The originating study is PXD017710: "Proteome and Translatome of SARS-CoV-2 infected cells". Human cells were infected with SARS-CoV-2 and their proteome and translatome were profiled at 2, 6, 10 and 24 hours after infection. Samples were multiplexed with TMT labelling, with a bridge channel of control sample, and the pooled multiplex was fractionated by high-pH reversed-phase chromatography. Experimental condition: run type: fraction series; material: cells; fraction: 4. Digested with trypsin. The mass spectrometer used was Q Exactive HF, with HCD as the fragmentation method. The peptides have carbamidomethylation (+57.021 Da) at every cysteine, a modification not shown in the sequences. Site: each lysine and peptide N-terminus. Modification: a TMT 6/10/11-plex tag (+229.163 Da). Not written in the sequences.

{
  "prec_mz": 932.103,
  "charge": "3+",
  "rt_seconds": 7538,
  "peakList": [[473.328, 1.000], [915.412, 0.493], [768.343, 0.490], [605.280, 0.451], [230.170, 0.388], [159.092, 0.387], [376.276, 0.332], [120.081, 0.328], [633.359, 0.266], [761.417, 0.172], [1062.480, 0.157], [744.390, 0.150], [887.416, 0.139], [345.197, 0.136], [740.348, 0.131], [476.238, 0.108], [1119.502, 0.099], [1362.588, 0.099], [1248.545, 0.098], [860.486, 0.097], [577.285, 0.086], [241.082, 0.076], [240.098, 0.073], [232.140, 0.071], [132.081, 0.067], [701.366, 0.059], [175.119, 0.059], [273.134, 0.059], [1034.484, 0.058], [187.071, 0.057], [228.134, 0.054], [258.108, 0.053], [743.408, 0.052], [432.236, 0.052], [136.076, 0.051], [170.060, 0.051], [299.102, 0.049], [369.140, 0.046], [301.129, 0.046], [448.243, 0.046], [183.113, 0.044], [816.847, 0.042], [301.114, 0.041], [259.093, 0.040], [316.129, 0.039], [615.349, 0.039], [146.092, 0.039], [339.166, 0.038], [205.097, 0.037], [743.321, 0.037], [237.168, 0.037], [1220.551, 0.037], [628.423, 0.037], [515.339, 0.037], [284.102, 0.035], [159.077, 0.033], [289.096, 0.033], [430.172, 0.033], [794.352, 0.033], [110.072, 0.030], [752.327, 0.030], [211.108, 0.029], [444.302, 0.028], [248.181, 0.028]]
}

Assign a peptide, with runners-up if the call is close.
DMEYFFGENWEEQVQCPK
Probability: 0.99

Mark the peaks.
- 376.276: y1
- 473.328: y2
- 237.168: y2^2+
- 633.359: y3
- 761.417: y4
- 860.486: y5
- 345.197: b1
- 476.238: b2
- 605.280: b3
- 768.343: b4
- 915.412: b5
- 1062.480: b6
- 1119.502: b7
- 1248.545: b8
- 1362.588: b9
- 615.349: y3-H2O
- 743.408: y4-H2O
- 744.390: y4-NH3
- 448.243: a2
- 577.285: a3
- 740.348: a4
- 887.416: a5
- 1034.484: a6
- 1220.551: a8
- 159.077: internal-GE-CO
- 187.071: internal-GE
- 205.097: internal-FG
- 228.134: internal-QV
- 240.098: internal-EQ-H2O
- 241.082: internal-EE-H2O
- 258.108: internal-EQ
- 259.093: internal-EE
- 273.134: internal-NW-CO
- 289.096: internal-QC
- 301.114: internal-GEN
- 301.129: internal-NW
- 316.129: internal-WE
- 430.172: internal-ENW
- 120.081: F immonium
- 136.076: Y immonium
- 159.092: W immonium
- 230.170: tag ion

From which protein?
Heme oxygenase 2 (HMOX2, P30519), residues 112 to 129.

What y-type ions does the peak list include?
y1, y2, y3, y4 and y5.

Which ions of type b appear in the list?
b1, b2, b3, b4, b5, b6, b7, b8 and b9.